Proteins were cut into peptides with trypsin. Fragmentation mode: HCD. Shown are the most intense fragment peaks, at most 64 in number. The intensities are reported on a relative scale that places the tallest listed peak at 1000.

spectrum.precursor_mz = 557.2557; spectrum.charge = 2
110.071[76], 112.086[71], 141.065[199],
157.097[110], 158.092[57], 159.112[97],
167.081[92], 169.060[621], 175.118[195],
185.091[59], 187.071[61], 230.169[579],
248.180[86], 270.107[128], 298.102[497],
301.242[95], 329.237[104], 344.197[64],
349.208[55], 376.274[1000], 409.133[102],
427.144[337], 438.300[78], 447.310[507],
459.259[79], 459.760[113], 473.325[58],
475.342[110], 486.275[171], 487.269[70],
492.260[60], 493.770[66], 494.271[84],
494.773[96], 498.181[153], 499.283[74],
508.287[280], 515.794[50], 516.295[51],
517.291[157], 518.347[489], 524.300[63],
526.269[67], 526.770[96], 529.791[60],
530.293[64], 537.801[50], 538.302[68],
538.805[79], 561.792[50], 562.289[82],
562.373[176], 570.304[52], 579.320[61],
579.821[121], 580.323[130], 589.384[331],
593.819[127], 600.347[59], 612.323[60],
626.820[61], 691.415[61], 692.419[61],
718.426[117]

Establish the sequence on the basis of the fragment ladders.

The precursor ion at m/z 557.2557 carries charge 2+, so its neutral mass is 1112.497 Da.

The y series goes from the C-terminus, and its starting value is water plus a proton (19.018):
y1 376.274: +357.256 = K(+229.16)
y2 447.310: +71.036 = A
y3 518.347: +71.037 = A
y4 589.384: +71.037 = A
y5 718.426: +129.042 = E
Subtracting the last y ion from MH+: 395.08 = a gap, left open

What the steps support is [395.08]EAAAK(tmt); they leave the rest open.

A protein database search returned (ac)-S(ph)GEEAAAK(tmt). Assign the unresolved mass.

395.08: (ac)-S(ph)GE, 395.073 by calculation
Total: 1112.495 Da calculated, 1112.497 Da from the precursor.

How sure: almost certain, 99%
Fragment ions:
b2-H3PO4 169.060
int(GE) 187.071
intact tag 230.169
b3-H3PO4 298.102
y1 376.274
b4-H3PO4 427.144
y2 447.310
b5-H3PO4 498.181
y3 518.347
y4 589.384
y5 718.426